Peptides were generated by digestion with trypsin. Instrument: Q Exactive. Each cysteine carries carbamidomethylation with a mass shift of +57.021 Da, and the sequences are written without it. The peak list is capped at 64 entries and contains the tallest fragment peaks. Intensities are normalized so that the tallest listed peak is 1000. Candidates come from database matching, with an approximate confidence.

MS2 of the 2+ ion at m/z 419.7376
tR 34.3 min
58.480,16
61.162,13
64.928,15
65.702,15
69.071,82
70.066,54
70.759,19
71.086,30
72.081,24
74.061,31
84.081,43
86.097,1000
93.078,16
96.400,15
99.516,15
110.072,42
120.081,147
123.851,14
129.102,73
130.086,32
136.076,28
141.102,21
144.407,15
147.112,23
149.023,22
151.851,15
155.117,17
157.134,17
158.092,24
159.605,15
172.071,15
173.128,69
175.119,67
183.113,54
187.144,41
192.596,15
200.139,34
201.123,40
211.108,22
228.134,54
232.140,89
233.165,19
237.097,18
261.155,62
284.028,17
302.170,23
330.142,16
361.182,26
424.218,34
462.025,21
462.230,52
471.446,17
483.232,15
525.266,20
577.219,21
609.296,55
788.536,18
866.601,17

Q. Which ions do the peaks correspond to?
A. 86.097 (L/I immonium), 129.102 (y1-H2O), 173.128 (a2), 261.155 (y2), 183.113 (b2-H2O), 84.081 (K-NH3 immonium), 201.123 (b2), 424.218 (y3), 130.086 (y1-NH3), 74.061 (T immonium), 136.076 (Y immonium), 147.112 (y1), 302.170 (internal SIT), 525.266 (y4)

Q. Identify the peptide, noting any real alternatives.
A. ISITYNK
Probability correct: 98%
Other possibilities: n/a

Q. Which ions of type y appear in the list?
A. y1, y2, y3 and y4.

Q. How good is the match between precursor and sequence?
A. Calc. m/z 419.7371, error +1.2 ppm.

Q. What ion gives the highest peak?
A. m/z 86.097: L/I immonium, the immonium ion of leucine or isoleucine.

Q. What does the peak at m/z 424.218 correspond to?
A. At m/z 424.218 the ion is y3, which denotes the last 3 residues (YNK), charge 1+.